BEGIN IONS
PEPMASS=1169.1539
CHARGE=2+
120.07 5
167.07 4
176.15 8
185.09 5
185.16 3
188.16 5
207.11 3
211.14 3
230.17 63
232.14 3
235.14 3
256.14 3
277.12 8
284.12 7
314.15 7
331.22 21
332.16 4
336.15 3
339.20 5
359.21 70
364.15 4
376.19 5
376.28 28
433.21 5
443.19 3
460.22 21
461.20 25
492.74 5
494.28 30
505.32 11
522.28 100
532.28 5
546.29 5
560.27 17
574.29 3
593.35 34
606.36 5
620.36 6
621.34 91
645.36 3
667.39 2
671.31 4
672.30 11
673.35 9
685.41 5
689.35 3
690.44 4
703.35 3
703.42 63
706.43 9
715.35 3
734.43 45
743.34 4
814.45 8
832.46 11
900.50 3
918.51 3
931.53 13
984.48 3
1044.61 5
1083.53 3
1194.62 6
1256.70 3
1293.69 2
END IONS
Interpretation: (+229.16)-EYVLPSFEVIVEPTEK(+229.16) [99%]
PTMs: a TMT 6/10/11-plex tag on the N-terminus and a TMT 6/10/11-plex tag on K16 | Chemical formula: C104[13C]8H175N19[15N]2O32 | Precursor error: +0.5 ppm | Bonds covered: 13 of 15 | Precursor neutral mass: 2336.293 Da | Order taken from the database: P5-S6, F7-E8
Fragment annotation: 376.28 -> y1; 505.32 -> y2; 606.36 -> y3; 703.42 -> y4; 832.46 -> y5; 931.53 -> y6; 1044.61 -> y7; 359.21 -> b1; 522.28 -> b2; 621.34 -> b3; 734.43 -> b4; 918.51 -> b6; 1194.62 -> b8; 1293.69 -> b9; 685.41 -> y4-H2O; 814.45 -> y5-H2O; 900.50 -> b6-H2O; 331.22 -> a1; 494.28 -> a2; 593.35 -> a3; 706.43 -> a4; 185.09 -> internal PS; 211.14 -> internal LP; 277.12 -> internal FE; 314.15 -> internal PSF-H2O; 332.16 -> internal PSF; 376.19 -> internal FEV; 461.20 -> internal PSFE; 560.27 -> internal PSFEV; 673.35 -> internal PSFEVI; 230.17 -> cleaved tag

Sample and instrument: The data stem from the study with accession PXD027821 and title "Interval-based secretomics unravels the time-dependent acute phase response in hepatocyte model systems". The analysed material came from Homo sapiens. Experimental condition: material: secretome (cell culture supernatant). Digestion was done with trypsin. Instrument: Q Exactive.